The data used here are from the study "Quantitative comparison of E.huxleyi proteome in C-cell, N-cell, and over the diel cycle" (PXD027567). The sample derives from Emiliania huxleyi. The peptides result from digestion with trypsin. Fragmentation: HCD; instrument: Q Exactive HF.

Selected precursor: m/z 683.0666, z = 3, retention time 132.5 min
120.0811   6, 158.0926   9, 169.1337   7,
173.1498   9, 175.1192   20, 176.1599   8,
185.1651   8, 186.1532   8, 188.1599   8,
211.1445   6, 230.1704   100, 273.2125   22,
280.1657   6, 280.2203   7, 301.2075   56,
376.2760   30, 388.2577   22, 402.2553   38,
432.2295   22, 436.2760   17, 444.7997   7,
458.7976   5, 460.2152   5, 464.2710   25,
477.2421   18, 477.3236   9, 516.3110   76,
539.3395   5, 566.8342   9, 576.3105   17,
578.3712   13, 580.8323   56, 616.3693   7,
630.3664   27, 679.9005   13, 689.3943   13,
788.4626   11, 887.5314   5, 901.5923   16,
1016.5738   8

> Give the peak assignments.
y1 +R: 175.1192
y5: 477.2421
y6 +V: 576.3105
y7 +L: 689.3943
y8 +V: 788.4626
y9 +V: 887.5314
y10 +E: 1016.5738
b3(2+) +[+229.1629]-K[+229.1629]SE: 402.2553
b4(2+) +I: 458.7976
b5(2+) +D: 516.3110
b6(2+) +E: 580.8323
b7(2+) +V: 630.3664
b8(2+) +V: 679.9005
y1-17: 158.0926
y5-17: 460.2152
cleaved tag: 230.1704

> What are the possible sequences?
[+229.1629]-K[+229.1629]SEIDEVVLVGGSTR - 0.99

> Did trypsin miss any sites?
1 missed, following K1.

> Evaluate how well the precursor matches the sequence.
Theoretical m/z = 683.0648, thus error = +2.6 ppm.

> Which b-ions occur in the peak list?
b3, b4, b5, b6, b7 and b8.

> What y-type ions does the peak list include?
y1, y5, y6, y7, y8, y9 and y10.